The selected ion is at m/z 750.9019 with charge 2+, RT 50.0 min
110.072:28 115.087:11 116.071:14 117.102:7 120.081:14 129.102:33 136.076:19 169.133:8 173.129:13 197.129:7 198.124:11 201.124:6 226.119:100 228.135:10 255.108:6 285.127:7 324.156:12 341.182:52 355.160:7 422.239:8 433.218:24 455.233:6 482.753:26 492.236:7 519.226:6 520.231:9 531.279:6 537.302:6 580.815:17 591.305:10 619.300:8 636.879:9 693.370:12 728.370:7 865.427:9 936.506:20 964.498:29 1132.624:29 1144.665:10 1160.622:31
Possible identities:
  DRPYPVHVPVPQP, 99%
Modifications: none; Chemical formula: C70H105N19O18; Monoisotopic mass: 1499.7885 Da; Precursor error: +0.5 ppm; Explained intensity: 72%; Cleavages seen: 7 of 12; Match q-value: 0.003; Taxon: Hermetia illucens; Measured neutral mass: 1499.789 Da
Peak assignments:
- immonium H, 110.072
- y1, 116.071
- immonium Y, 136.076
- int(PV-CO), 169.133
- int(PV), 197.129
- y2-H2O, 226.119
- b2-NH3, 255.108
- y3-NH3, 324.156
- y3, 341.182
- y4-H2O, 422.239
- b7^2, 433.218
- b8^2, 482.753
- b9^2, 531.279
- y5, 537.302
- b10^2, 580.815
- b12^2, 693.370
- b6, 728.370
- b7, 865.427
- a8, 936.506
- b8, 964.498
- y10, 1132.624
- b10, 1160.622

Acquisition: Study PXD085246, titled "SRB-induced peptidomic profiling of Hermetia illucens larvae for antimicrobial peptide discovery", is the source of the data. The sample under study is from Hermetia illucens. Experimental condition: material: whole larvae; time: fifth-instar larvae, 24 h after challenge; treatment: untreated control; extract: 8 M urea lysate, ultrafiltration filtrate (peptides). Which protease was used? None; the peptides were measured undigested. Acquisition details: instrument Q Exactive HF-X, fragmentation HCD.